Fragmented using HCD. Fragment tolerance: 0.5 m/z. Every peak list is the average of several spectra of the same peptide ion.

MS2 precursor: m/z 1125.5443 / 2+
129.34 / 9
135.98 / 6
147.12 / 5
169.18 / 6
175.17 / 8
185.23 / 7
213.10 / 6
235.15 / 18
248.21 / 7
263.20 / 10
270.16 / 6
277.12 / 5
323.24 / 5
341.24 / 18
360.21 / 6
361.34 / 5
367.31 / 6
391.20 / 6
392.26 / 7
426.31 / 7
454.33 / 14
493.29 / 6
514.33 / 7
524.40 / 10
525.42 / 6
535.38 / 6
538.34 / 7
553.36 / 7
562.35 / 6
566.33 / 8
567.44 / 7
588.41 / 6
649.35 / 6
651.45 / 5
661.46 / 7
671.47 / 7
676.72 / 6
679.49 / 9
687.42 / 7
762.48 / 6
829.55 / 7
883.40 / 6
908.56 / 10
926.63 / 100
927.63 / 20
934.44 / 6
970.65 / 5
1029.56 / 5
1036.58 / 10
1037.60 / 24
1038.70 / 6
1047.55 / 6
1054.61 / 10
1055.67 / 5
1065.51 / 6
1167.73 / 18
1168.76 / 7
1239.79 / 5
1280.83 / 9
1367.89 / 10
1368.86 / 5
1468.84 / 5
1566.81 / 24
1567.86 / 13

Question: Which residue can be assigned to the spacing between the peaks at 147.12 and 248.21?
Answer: Gap of 101.09 observed, consistent with residue mass 101.05 for threonine (T).

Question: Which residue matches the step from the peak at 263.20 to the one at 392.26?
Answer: Delta = 129.06; match: glutamate (E) (residue mass 129.04).

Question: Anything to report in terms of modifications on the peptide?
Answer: No modifications to list.

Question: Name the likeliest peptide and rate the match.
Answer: DFETSSDTSLLQPGTFYLTK (99%)

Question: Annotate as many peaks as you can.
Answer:
129.34,y1-H2O+
147.12,y1+
235.15,a2+
248.21,y2+
263.20,b2+
361.34,y3+
392.26,b3+
493.29,b4+
524.40,y4+
562.35,b5-H2O+
649.35,b6-H2O+
671.47,y5+
829.55,y7+
883.40,b8+
908.56,y8-H2O+
926.63,y8+
927.63,y8+ 13C
1036.58,y9-H2O+
1037.60,y9-NH3+
1038.70,y9-NH3+ 13C
1054.61,y9+
1055.67,y9+ 13C
1065.51,b10-H2O+
1167.73,y10+
1168.76,y10+ 13C
1280.83,y11+
1367.89,y12+
1368.86,y12+ 13C
1468.84,y13+
1566.81,y14-NH3+
1567.86,y14-NH3+ 13C

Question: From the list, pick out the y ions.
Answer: y1, y2, y3, y4, y5, y7, y8, y9, y10, y11, y12 and y13.

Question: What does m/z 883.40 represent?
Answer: m/z 883.40 is b8+: the first 8 residues (DFETSSDT), charge 1+.